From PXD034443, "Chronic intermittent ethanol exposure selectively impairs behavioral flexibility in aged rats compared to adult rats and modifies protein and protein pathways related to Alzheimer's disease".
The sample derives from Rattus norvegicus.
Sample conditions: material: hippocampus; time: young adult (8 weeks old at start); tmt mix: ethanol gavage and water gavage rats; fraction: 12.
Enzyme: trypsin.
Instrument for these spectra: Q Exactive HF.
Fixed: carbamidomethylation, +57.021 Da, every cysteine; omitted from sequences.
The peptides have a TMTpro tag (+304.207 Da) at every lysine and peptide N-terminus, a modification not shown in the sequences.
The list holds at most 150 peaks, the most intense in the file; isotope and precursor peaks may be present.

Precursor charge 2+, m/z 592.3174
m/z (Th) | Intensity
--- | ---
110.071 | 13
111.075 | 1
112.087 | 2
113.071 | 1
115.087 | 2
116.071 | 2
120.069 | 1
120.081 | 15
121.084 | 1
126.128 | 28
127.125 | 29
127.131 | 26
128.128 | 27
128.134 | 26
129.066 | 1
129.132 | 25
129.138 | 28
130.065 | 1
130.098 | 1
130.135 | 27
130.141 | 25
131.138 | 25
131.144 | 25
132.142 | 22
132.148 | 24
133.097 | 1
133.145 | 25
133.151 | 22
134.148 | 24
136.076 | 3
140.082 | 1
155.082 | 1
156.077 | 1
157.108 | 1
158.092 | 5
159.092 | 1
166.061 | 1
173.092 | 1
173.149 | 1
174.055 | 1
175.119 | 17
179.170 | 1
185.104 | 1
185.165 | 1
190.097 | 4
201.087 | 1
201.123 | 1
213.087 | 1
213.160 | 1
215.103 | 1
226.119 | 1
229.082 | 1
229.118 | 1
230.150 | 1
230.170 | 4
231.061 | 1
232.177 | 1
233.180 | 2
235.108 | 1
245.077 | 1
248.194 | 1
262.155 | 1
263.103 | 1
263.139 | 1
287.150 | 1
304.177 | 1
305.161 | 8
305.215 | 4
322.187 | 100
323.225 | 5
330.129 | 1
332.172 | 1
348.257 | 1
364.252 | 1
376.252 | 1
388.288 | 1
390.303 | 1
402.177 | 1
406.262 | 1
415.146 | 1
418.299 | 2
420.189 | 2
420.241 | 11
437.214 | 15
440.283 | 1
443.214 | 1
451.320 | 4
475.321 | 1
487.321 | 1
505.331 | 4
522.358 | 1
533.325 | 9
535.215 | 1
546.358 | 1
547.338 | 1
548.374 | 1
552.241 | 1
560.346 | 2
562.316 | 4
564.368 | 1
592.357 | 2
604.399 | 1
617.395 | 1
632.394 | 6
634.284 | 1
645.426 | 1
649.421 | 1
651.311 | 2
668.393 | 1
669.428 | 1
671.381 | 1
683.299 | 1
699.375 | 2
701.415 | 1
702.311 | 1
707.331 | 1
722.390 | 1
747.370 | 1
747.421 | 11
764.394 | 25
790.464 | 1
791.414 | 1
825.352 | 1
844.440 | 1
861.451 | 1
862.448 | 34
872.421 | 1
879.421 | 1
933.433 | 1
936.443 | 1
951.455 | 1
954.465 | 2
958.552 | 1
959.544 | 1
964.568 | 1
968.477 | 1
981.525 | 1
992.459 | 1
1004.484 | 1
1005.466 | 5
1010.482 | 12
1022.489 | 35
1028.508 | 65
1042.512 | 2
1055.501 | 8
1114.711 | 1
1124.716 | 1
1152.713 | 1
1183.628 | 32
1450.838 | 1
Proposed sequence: DLVDDFR [firm]
Mods: only the fixed ones; Error: -0.2 ppm; Backbone bonds with an ion: 6 of 6; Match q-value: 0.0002; Observed mass: 1182.620 Da; Stretches of unproven order: none
Peak assignments: 175.12 [y1]; 322.19 [y2]; 437.21 [y3]; 552.24 [y4]; 651.31 [y5]; 764.39 [y6]; 420.24 [b1]; 533.33 [b2]; 632.39 [b3]; 747.42 [b4]; 862.45 [b5]; 157.11 [y1-H2O]; 158.09 [y1-NH3]; 304.18 [y2-H2O]; 305.16 [y2-NH3]; 420.19 [y3-NH3]; 535.22 [y4-NH3]; 634.28 [y5-NH3]; 747.37 [y6-NH3]; 844.44 [b5-H2O]; 505.33 [a2]; 604.40 [a3]; 1183.63 [prec]; 185.17 [int LV-CO]; 213.16 [int LV]; 215.10 [int VD]; 231.06 [int DD]; 235.11 [int DF-CO]; 263.10 [int DF]; 330.13 [int VDD]; 443.21 [int LVDD]; 112.09 [imm. R-NH3]; 120.08 [imm. F]; 305.22 [whole tag]; 126.13 [reporter]; 127.13 [reporter]; 127.13 [reporter]; 128.13 [reporter]; 128.13 [reporter]; 129.13 [reporter]; 129.14 [reporter]; 130.14 [reporter]; 130.14 [reporter]; 131.14 [reporter]; 131.14 [reporter]; 132.14 [reporter]; 132.15 [reporter]; 133.15 [reporter]; 133.15 [reporter]; 134.15 [reporter]; 121.08 [imm. F 13C]